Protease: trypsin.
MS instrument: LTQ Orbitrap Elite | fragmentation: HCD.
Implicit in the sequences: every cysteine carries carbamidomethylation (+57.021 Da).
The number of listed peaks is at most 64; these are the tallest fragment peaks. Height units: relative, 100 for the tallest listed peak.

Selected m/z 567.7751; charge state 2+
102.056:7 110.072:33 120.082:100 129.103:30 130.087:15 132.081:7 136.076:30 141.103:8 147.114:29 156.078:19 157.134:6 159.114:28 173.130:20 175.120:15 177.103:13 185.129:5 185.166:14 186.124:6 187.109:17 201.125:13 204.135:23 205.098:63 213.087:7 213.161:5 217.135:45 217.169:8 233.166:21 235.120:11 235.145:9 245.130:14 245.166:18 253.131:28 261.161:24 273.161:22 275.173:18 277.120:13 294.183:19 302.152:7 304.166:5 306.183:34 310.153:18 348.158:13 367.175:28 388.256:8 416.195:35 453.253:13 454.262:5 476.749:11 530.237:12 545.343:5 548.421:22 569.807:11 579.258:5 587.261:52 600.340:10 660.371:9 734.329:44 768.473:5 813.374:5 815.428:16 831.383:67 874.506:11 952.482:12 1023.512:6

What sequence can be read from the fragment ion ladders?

Neutral mass 1133.536 Da (precursor m/z 567.7751, 2+).

y-ion ladder, read starting at the C-terminus, from H2O plus a proton (19.018):
y1 156.078: +137.060 = H
y2 253.131: +97.053 = P
y3 310.153: +57.022 = G
y4 367.175: +57.022 = G
y5 530.237: +163.062 = Y
y6 587.261: +57.024 = G
y7 734.329: +147.068 = F
y8 831.383: +97.054 = P
Subtract the last y ion from the whole peptide (MH+): 303.16 = maybe F + R; order not shown

b series, reading in from the N-terminus, initial value a proton (1.007):
b2 205.098: +204.091 = maybe F + G; order not shown
b3 304.166: +99.068 = V

Putting the steps together: [gap 204.091]VPFGYGGPH. This is not a full sequence.

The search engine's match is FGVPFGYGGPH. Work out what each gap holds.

- FG: calculated 204.090, observed 204.091
The whole peptide comes to 1133.529 Da, against 1133.536 measured.

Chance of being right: 99%
Ions assigned: 110.072: immonium H; 120.082: immonium F; 136.076: immonium Y; 156.078: y1; 177.103: a2; 205.098: b2; 217.135: PF-CO internal; 235.120: y2-H2O; 245.130: PF internal; 253.131: y2; 302.152: PFG internal; 304.166: b3; 310.153: y3; 367.175: y4; 416.195: y8++; 530.237: y5; 579.258: PFGYGG internal; 587.261: y6; 734.329: y7; 831.383: y8